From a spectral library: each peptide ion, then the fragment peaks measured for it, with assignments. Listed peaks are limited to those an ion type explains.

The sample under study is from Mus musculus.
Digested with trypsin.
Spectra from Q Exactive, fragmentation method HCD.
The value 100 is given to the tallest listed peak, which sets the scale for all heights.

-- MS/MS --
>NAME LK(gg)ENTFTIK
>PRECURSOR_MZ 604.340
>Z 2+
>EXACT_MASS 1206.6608
 mass/charge       Height          ion
      84.081          100    imm K-NH3
      86.097           68      imm L/I
     120.081           13        imm F
     129.102           29      y1-H2O+
     130.086           20      y1-NH3+
     147.113           39          y1+
     260.197           15          y2+
     361.242           12          y3+
     485.269            4          b3+
     547.794           29         y8++
     595.324           25 precursor-H2O++
     723.404           29          y6+
     834.424            5      y7-H2O+
     852.444           75          y7+
     948.465            7          b7+
    1094.571           13          y8+
Chance of being right: 0.99

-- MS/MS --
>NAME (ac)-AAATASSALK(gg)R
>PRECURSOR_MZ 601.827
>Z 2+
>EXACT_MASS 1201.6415
 mass/charge       Height          ion
      86.097           13      imm L/I
     114.055            3          b1+
     145.097           11    int AT-CO
     155.081            3   int AT-H2O
     173.091           14       int AT
     175.118           19          y1+
     185.092          100          b2+
     226.118           12  int AAT-H2O
     228.134           13          a3+
     244.129           10      int AAT
     256.129           64          b3+
     339.165           50      b4-H2O+
     357.176           22          b4+
     388.225            3         y6++
     410.203           31      b5-H2O+
     417.257            9          y2+
     428.216            4          b5+
     465.263            3     y8-H2O++
     474.271            3         y8++
     500.781           15     y9-H2O++
     530.341           11          y3+
     536.300           10    y10-H2O++
     592.821           11 precursor-H2O++
     688.409           41          y5+
     775.440           95          y6+
     846.478           80          y7+
     947.529           68          y8+
Chance of being right: 0.99

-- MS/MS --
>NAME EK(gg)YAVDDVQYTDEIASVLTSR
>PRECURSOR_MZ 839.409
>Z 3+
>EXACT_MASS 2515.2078
 mass/charge       Height          ion
     175.119            8          y1+
     187.107            2       int SV
     215.102            2       int VD
     215.139            1       int LT
     217.082            7       int TD
     228.132            5       int VQ
     231.060            3       int DD
     237.123            3    int YT-CO
     245.076            8       int DE
     247.107            2   int YT-H2O
     258.144            2      int ASV
     262.151           12          y2+
     264.134            2    int QY-CO
     265.120            2       int YT
     292.128            3       int QY
     330.129            7      int VDD
     346.124           13      int TDE
     354.176            8      b2-H2O+
     362.132            3  int YTD-H2O
     363.198           21          y3+
     372.187            7          b2+
     380.146            4      int YTD
     458.191            2     int DDVQ
     459.203            2     b7-H2O++
     468.208            2         b7++
     476.282           33          y4+
     509.188            5     int YTDE
     517.237            5      b3-H2O+
     535.250            7          b3+
     575.351           19          y5+
     581.770            2         b9++
     588.276            8      b4-H2O+
     662.382           61          y6+
     663.302            3        b10++
     687.342           12      b5-H2O+
     705.359           11          b5+
     715.405            5      y7-H2O+
     732.865            6    y13-H2O++
     733.420          100          y7+
     802.376            2      b6-H2O+
     820.384            2          b6+
     846.502           36          y8+
     917.403            7      b7-H2O+
     935.410           25          b7+
     957.527            2      y9-H2O+
     975.543           19          y9+
    1016.470            8      b8-H2O+
    1034.478           15          b8+
    1090.572           35         y10+
    1144.522            7      b9-H2O+
    1162.540           20          b9+
    1173.609            5     y11-H2O+
    1191.619           35         y11+
    1325.594            7         b10+
    1336.676            2     y12-H2O+
    1354.686           26         y12+
    1670.721            2         b13+
Chance of being right: 0.99

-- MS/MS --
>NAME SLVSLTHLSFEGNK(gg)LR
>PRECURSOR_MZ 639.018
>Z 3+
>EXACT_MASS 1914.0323
 mass/charge       Height          ion
     173.128          100          a2+
     175.119           10          y1+
     187.108            2       int VS
     187.144            2    int LT-CO
     201.123           46          b2+
     215.138            2       int LT
     223.154            2    int HL-CO
     239.112            6       int TH
     251.149            6       int HL
     282.181            1      b3-H2O+
     288.202            4          y2+
     300.192            6          b3+
     352.195            5      int LTH
     439.230            9     int SLTH
     530.340            2          y3+
     644.380            2          y4+
     657.848           13        y10++
     701.402           19          y5+
     708.368           10        y11++
     738.413            3          b7+
     764.912            7        y12++
     799.422            5    y13-H2O++
     799.918            6    y13-NH3++
     808.431           33        y13++
     830.448           10          y6+
     848.954            4    y14-H2O++
     857.963           42        y14++
     977.508           12          y7+
    1046.540            2      y8-H2O+
    1064.545           42          y8+
    1177.628           24          y9+
    1314.685            7         y10+
Chance of being right: 0.99

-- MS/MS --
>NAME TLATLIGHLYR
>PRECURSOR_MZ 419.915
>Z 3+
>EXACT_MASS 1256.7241
 mass/charge       Height          ion
     110.071            4        imm H
     145.097            4    int AT-CO
     155.080            1   int AT-H2O
     157.133            2    int LA-CO
     173.092            8       int AT
     175.119            5          y1+
     185.128            2       int LA
     187.144          100          a2+
     195.087            1       int GH
     197.128            2      b2-H2O+
     215.139           20          b2+
     268.165           19      b3-H2O+
     286.176            7          b3+
     294.667            6         y4++
     308.171            2      int IGH
     323.176            8         y5++
     338.182            4          y2+
     379.719           12         y6++
     436.260            8         y7++
     451.265            4          y3+
     486.786            8         y8++
     513.299            6     y9-H2O++
     522.302            9         y9++
     588.326            8          y4+
     645.345           43          y5+
     758.429           25          y6+
     871.515            9          y7+
Chance of being right: 0.99